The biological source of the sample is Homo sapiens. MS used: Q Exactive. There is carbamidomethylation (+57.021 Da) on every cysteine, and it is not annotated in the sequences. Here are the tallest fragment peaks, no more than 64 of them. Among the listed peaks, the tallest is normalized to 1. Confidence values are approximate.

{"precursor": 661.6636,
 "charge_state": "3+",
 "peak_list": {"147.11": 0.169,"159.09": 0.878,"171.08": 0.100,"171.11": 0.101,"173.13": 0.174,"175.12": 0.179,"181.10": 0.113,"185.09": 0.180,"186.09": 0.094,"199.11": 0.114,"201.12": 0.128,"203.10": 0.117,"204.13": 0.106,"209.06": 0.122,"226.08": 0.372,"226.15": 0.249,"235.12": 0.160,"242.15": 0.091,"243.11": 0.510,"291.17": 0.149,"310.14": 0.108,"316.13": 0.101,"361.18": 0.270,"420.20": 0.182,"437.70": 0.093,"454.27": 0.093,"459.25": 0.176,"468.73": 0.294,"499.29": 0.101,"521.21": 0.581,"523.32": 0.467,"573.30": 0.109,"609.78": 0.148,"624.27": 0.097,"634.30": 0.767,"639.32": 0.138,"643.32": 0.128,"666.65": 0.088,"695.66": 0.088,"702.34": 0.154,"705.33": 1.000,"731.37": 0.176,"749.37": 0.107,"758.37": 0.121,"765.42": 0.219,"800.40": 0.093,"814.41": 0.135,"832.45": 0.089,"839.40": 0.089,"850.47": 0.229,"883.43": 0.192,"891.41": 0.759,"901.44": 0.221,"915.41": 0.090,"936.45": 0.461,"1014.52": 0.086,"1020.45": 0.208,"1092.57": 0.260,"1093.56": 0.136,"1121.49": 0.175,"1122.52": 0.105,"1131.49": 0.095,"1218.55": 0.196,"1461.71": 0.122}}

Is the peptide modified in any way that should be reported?
No, nothing to report.

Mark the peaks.
175.12 [y1] | 361.18 [y3] | 181.10 [y3^2] | 521.21 [y4] | 634.30 [y5] | 705.33 [y6] | 891.41 [y7] | 1020.45 [y8] | 1121.49 [y9] | 1218.55 [y10] | 609.78 [y10^2] | 758.37 [y13^2] | 243.11 [b2] | 765.42 [b7] | 1092.57 [b10] | 437.70 [y7-NH3^2] | 226.08 [b2-NH3] | 171.11 [int. PT-CO] | 173.13 [int. SL-CO] | 185.09 [int. PS] | 199.11 [int. PT] | 201.12 [int. SL] | 226.15 [int. PK] | 316.13 [int. EW] | 523.32 [int. PKPSL] | 159.09 [imm(W)] | 1093.56 [b10+i] | 1122.52 [y9+i]

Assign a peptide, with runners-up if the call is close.
NQPKPSLPTEWALCGER
Confidence in the match: 99%
Alternatives: n/a

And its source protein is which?
Exostosin-like 3 (EXTL3, O43909), residues 402 to 418.

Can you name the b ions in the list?
b2, b7 and b10.

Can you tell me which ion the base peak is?
The peak at m/z 705.33 is the ion y6, which here means the last 6 residues (ALCGER), charge 1+.